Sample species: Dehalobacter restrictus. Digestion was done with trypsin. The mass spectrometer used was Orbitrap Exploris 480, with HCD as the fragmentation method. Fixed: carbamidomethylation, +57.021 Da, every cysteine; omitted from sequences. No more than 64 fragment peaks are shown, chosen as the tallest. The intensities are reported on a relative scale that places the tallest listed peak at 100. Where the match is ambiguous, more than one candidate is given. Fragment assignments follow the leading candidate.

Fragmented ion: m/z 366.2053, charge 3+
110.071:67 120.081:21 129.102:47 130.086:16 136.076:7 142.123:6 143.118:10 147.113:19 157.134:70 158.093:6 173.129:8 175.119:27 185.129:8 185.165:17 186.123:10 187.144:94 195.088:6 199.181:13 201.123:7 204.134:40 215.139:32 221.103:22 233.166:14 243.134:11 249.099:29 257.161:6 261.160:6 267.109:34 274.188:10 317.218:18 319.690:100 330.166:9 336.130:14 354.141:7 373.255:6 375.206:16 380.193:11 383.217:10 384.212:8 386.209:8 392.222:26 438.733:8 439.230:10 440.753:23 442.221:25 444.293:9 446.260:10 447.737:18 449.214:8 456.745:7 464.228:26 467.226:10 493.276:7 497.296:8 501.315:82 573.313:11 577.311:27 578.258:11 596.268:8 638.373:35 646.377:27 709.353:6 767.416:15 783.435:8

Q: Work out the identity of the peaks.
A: 110.071 immonium H, 129.102 y(1)-H2O+, 130.086 y(1)-NH3+, 147.113 y(1)+, 157.134 a(2)+, 185.129 b(2)+, 186.123 y(2)-H2O+, 204.134 y(2)+, 317.218 y(3)+, 330.166 int(SLE), 336.130 int(EHS-H2O), 354.141 int(EHS), 380.193 int(IEH), 383.217 y(7)-H2O++, 392.222 y(7)++, 446.260 y(4)+, 447.737 y(8)-H2O++, 456.745 y(8)++, 467.226 int(IEHS), 646.377 y(6)+, 783.435 y(7)+

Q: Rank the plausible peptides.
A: AIEHSLEIGK
Confidence in the match: high, 99%
Alternatives: none

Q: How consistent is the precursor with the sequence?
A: The computed m/z is 366.2048; the error is therefore +1.5 ppm.

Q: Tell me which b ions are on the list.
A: b2.